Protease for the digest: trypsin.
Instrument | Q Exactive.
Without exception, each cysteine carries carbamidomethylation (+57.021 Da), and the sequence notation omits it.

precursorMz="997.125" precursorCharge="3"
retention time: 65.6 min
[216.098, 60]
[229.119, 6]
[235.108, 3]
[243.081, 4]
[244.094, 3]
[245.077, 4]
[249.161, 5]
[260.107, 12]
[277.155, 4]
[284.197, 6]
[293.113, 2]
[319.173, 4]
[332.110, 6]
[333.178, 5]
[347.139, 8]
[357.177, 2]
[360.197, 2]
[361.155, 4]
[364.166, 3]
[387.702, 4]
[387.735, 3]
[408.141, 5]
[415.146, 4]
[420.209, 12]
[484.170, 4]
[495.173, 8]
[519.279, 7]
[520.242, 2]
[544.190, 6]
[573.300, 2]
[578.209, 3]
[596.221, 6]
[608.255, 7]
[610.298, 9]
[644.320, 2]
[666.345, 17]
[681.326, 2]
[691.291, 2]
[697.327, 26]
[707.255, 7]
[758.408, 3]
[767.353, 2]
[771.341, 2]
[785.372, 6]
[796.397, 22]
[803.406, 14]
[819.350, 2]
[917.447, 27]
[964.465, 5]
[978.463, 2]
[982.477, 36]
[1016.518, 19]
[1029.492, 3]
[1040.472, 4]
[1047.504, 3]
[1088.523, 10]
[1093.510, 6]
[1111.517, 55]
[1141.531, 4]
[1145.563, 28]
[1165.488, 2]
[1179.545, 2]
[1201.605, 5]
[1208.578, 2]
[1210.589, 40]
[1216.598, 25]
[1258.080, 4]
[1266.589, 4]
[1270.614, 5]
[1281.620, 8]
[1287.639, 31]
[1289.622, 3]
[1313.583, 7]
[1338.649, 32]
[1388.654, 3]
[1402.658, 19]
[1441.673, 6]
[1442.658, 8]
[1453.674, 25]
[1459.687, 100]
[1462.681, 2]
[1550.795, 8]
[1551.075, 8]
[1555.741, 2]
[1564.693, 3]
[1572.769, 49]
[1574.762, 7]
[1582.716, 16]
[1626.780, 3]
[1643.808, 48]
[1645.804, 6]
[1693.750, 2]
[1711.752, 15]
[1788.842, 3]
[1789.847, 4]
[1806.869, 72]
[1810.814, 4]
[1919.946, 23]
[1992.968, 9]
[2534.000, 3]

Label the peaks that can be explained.
y3 333.178; y4 420.209; y5 519.279; y6 666.345; y7 803.406; y8 917.447; y9 1016.518; y10 1145.563; y11 1216.598; y12 1287.639; y12(2+) 644.320; y13 1402.658; y14 1459.687; y15 1572.769; y16 1643.808; y17 1806.869; y18 1919.946; y23(2+) 1258.080; b2 216.098; b3 347.139; y12-17 1270.614; y14-18 1441.673; y14-17 1442.658; y15-17 1555.741; y16-17 1626.780; y17-18 1788.842; y17-17 1789.847; b10-18 1165.488; int. EV 229.119; int. YA 235.108; int. GDA 244.094; int. DE 245.077; int. YI-28 249.161; int. QM 260.107; int. YI 277.155; int. EY 293.113; int. SDE 332.110; int. ALGD 357.177; int. MQT 361.155; int. DEY 408.141; int. SDEY 495.173

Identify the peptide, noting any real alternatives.
SQMQTSDEYIYALGDAAEVNHFVSGEK
ID confidence: 99%